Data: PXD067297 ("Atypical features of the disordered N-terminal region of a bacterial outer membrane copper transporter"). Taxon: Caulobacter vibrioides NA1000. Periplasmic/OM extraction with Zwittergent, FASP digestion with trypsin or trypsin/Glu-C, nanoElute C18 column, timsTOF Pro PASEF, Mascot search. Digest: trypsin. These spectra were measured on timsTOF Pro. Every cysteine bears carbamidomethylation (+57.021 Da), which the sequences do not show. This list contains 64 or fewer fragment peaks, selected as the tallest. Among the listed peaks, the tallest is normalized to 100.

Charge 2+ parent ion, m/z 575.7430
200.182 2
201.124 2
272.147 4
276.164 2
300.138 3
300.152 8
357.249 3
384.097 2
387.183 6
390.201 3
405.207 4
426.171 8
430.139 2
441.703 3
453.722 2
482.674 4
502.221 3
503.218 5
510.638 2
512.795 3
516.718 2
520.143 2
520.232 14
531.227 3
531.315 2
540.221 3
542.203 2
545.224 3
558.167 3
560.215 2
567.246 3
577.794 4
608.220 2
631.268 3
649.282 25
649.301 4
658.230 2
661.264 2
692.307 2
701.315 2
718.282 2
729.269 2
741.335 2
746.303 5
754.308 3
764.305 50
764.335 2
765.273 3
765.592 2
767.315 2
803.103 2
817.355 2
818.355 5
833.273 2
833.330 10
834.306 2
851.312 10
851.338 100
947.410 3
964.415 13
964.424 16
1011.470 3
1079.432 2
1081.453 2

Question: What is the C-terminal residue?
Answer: That is arginine (R).

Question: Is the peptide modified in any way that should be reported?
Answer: Nope.

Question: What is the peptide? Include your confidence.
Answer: ADLSDEDETR
Confidence: 0.99
Next best: none

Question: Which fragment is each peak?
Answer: [(276.164, "y2"), (405.207, "y3"), (520.232, "y4"), (649.282, "y5"), (764.305, "y6"), (851.338, "y7"), (426.171, "y7(2+)"), (964.424, "y8"), (1079.432, "y9"), (540.221, "y9(2+)"), (300.152, "b3"), (387.183, "b4"), (502.221, "b5"), (631.268, "b6"), (503.218, "y4-17"), (746.303, "y6-18"), (833.330, "y7-18"), (834.306, "y7-17"), (947.410, "y8-17"), (531.227, "y9-18(2+)"), (201.124, "int. LS")]

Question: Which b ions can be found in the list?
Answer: b3, b4, b5 and b6.

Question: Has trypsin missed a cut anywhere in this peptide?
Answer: Count: 0.

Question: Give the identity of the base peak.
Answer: The identity of the m/z 851.338 peak is y7: the last 7 residues (SDEDETR), charge 1+.